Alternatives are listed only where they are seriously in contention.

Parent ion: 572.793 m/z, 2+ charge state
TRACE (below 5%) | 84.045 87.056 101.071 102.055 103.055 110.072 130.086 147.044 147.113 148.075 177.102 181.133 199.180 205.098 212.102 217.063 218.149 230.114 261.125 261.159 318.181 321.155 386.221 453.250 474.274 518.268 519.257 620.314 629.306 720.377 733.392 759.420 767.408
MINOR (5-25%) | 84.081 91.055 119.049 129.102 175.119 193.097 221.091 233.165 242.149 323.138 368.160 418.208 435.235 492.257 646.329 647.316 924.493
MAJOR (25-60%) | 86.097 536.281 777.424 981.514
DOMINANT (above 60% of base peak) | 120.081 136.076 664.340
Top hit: YGFIQTPYR - 99%
PTMs: none
Calculated mass: 1143.5713 Da
Explained intensity: 87%
Bond coverage: 7 of 8
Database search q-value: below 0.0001
Protein match: DNA-directed RNA polymerase subunit beta (rpoB, Q8DS46)
Location: 544-552
Stretches of unproven order: P7-Y8
Peak annotations:
84.045: imm(Q-NH3)
86.097: imm(L/I)
101.071: imm(Q)
120.081: imm(F)
136.076: imm(Y)
175.119: y(1)
177.102: int GF-CO
193.097: a(2)
205.098: int GF
212.102: int QT-H2O
221.091: b(2)
230.114: int QT
233.165: int FI-CO
242.149: int IQ
261.125: int PY
261.159: int FI
318.181: int GFI
321.155: y(2)-NH3
368.160: b(3)
418.208: y(3)-NH3
435.235: y(3)
518.268: y(4)-H2O
519.257: y(4)-NH3
536.281: y(4)
646.329: y(5)-H2O
647.316: y(5)-NH3
664.340: y(5)
759.420: y(6)-H2O
777.424: y(6)
924.493: y(7)
981.514: y(8)

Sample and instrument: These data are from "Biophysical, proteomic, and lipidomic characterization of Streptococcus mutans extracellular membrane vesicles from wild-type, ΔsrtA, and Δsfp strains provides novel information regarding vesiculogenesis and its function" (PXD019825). Sample: Streptococcus mutans serotype C. Recorded for this sample: material: cytoplasmic membrane; medium: Terleckyj defined medium; genotype: srtA deletion. For digestion, trypsin was used. The instrument in this experiment was Q Exactive HF.